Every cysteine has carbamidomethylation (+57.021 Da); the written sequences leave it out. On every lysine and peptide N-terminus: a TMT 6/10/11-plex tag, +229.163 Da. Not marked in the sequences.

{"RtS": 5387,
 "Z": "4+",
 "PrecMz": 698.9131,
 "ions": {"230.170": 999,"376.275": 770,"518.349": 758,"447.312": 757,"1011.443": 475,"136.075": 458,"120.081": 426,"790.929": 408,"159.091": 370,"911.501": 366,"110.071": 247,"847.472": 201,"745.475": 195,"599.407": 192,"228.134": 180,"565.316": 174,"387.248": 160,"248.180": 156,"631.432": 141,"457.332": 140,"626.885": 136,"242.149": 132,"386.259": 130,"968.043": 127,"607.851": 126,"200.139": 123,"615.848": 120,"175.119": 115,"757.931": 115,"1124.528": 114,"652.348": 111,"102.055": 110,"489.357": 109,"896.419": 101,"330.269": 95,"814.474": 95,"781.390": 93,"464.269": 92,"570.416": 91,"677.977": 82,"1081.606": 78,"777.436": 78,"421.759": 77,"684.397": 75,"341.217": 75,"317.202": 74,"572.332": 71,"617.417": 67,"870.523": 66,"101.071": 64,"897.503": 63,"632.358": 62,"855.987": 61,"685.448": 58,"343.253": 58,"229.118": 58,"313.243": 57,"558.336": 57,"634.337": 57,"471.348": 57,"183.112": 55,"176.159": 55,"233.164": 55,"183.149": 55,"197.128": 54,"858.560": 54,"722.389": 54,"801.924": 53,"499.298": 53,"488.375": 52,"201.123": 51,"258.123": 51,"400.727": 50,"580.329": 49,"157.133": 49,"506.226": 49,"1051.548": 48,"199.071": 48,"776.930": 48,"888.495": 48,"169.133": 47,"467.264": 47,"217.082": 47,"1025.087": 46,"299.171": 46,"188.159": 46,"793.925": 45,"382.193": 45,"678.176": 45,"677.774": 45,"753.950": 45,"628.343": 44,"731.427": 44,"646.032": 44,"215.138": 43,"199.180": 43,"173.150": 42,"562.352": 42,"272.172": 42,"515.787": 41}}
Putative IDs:
1) SFTSEDDLVKLQILNLAAK (0.99)
Calculated monoisotopic mass: 2791.6304 Da; Mass error: -2.5 ppm; Bond coverage: 17 of 18; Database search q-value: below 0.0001; Protein: AP-3 complex subunit beta-1 (Ap3b1, Q9Z1T1)
Matched peaks: [(230.170, "whole tag"), (376.275, "y1"), (518.349, "y3"), (447.312, "y2"), (1011.443, "b7"), (120.081, "imm(F)"), (790.929, "b10^2"), (911.501, "b12^2"), (847.472, "b11^2"), (745.475, "y5"), (599.407, "int. KLQ"), (228.134, "int. LN"), (565.316, "b3"), (631.432, "y4"), (457.332, "int. VK"), (242.149, "int. LQ"), (968.043, "b13^2"), (200.139, "int. LN-28"), (1124.528, "b8"), (652.348, "b4"), (102.055, "imm(E)"), (896.419, "b6"), (781.390, "b5"), (464.269, "b2"), (570.416, "int. LVK"), (1081.606, "b15^2"), (341.217, "int. ILN"), (317.202, "b1"), (101.071, "imm(Q)"), (229.118, "int. DL"), (634.337, "b4-18"), (471.348, "int. KL"), (858.560, "y6"), (201.123, "int. DL-28"), (199.071, "int. SE-18"), (217.082, "int. SE"), (299.171, "int. NLA")]

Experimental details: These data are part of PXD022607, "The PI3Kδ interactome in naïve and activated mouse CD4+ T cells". The biological source of the sample is Mus musculus. Proteins were subjected to digestion with trypsin. Fragment spectra were generated by HCD and measured on Q Exactive Plus.